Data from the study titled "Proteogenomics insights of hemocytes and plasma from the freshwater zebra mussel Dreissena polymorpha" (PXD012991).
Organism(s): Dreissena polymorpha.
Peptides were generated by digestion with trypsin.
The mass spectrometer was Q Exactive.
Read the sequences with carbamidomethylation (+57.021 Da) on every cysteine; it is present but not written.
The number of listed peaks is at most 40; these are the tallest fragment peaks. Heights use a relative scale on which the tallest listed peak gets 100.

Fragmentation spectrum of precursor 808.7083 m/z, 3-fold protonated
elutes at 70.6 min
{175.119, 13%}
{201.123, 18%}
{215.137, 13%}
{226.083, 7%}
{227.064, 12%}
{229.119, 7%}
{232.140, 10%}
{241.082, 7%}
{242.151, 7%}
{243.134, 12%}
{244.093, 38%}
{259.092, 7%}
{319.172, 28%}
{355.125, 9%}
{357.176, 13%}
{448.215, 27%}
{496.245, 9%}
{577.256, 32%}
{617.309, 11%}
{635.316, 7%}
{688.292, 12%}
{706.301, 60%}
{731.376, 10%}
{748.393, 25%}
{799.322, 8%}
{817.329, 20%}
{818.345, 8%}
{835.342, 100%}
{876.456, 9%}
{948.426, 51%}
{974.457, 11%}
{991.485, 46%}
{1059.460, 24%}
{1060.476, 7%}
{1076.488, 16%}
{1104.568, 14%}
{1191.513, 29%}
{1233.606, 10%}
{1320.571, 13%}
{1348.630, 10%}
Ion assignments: y1 +R (175.119), y2 +G (232.140), y3 +S (319.172), y4 +E (448.215), y5 +E (577.256), y6 +E (706.301), y7 +E (835.342), y8 +L (948.426), y9 +Q (1076.488), y10 +D (1191.513), b5 (635.316), b6 +I (748.393), b7 +Q (876.456), b8 +D (991.485), b8²⁺ (496.245), b9 +L (1104.568), b10 +E (1233.606), b10²⁺ (617.309), b11 +D (1348.630), y6-H2O (688.292), y7-H2O (817.329), y9-NH3 (1059.460), b6-NH3 (731.376), b8-NH3 (974.457), int. DL-CO (201.123), int. TI (215.137), int. DL (229.119), int. EE-H2O (241.082), int. IQ (242.151), int. LE (243.134), int. QD (244.093), int. EE (259.092), int. IQD (357.176)
Top candidate: KYNQTIQDLEDQLEEEESGR
Confidence: 0.99
Modified residues: none; Calculated mass: 2423.1088 Da; Precursor mass error: -2.4 ppm; Cleavages seen: 15 of 19; Protein match: Myosin motor domain-containing protein (DPMN_026642, A0A9D4RDQ0); Location: 840-859; Taxon: Dreissena polymorpha; Observed mass: 2423.103 Da